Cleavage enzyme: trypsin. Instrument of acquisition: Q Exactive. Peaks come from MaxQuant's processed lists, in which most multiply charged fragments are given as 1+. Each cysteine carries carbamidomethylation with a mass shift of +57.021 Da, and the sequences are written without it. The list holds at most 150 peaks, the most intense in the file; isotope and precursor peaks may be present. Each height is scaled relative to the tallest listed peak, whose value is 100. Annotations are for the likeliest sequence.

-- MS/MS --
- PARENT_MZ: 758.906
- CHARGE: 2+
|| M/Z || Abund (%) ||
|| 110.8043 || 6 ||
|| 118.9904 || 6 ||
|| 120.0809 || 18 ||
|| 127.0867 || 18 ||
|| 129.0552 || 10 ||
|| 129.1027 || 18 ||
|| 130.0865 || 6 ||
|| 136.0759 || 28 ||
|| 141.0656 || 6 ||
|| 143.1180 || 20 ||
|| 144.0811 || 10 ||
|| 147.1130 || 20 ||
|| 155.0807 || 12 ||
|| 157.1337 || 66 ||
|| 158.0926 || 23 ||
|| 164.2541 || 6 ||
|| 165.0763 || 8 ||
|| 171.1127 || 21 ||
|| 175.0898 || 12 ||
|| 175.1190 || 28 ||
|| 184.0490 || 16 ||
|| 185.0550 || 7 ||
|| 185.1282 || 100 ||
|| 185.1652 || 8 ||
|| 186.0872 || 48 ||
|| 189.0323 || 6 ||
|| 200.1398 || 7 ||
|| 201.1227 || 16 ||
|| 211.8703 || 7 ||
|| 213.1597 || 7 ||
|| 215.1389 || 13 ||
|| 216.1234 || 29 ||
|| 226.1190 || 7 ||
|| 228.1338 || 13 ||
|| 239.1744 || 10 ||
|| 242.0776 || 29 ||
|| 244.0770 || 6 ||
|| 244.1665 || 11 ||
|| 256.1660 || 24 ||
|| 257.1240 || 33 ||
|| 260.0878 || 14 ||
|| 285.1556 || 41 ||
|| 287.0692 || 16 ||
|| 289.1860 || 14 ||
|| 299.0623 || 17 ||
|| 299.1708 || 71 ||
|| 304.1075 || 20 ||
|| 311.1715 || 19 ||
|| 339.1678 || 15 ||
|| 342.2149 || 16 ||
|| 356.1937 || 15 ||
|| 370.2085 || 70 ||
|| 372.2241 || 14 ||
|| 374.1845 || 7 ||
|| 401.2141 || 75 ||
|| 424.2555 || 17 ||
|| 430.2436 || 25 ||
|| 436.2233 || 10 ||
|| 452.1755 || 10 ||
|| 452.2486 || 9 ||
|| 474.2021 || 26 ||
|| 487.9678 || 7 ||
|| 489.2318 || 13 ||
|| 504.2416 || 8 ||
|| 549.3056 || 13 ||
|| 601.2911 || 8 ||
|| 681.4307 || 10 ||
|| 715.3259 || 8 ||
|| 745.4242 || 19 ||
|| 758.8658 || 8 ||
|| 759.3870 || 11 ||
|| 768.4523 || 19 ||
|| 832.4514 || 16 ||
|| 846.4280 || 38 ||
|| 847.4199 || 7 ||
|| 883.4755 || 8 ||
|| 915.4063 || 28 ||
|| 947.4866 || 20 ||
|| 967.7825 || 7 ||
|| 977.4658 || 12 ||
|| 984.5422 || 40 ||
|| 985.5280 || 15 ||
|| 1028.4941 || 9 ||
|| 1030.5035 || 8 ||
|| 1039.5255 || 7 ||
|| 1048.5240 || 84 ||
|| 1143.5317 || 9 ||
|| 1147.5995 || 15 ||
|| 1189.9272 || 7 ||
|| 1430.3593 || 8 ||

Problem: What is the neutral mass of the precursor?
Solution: By the relation M = (m/z − 1.00728) × 2, M is 1515.797 Da.

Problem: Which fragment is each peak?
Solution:
y1 147.1130
y3 289.1860
y4 436.2233
y5 549.3056
y7 745.4242
y8 832.4514
y9 947.4866
y10 1048.5240
y11 1147.5995
b2 185.1282
b3 299.1708
b4 370.2085
y1-H2O 129.1027
y1-NH3 130.0865
y2-H2O 200.1398
y2-NH3 201.1227
y4-CH4SO 372.2241
y7-CH4SO 681.4307
b5-NH3 452.2486
a2 157.1337
a4 342.2149
ANA internal 257.1240
NAV internal 285.1556
ANAV internal 356.1937

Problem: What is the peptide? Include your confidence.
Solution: LANAVTDSPVLM[+15.9949]AAK (prob. 0.99)

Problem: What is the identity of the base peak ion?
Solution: m/z 185.1282 is b2: the first 2 residues (LA), charge 1+.

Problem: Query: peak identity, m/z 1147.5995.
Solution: Identity of m/z 1147.5995: y11 - the last 11 residues (VTDSPVLMAAK), charge 1+.

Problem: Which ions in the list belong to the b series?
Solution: b2, b3 and b4.